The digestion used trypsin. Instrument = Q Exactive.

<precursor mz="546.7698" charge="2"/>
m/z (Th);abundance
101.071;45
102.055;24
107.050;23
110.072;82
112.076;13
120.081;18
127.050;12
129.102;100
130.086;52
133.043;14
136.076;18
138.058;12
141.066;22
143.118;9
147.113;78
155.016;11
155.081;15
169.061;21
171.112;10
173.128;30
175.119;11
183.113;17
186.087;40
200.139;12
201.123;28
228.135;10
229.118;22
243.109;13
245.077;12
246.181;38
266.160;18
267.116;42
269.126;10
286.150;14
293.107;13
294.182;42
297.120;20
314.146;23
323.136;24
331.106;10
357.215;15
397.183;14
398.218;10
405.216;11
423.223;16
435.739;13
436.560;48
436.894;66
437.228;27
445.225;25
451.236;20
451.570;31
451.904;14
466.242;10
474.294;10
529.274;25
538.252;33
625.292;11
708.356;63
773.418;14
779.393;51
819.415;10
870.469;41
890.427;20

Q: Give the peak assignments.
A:
* 175.119 = y1 +R
* 538.252 = y4 +TMM
* 779.393 = y6 +QI
* 186.087 = b2 +QG
* 314.146 = b3 +Q
* 890.427 = y7-NH3
* 445.225 = y7-H2O^2
* 169.061 = b2-NH3
* 297.120 = b3-NH3
* 101.071 = a1
* 286.150 = a3

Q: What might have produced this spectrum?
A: QGQQITMMR (confidence 90%)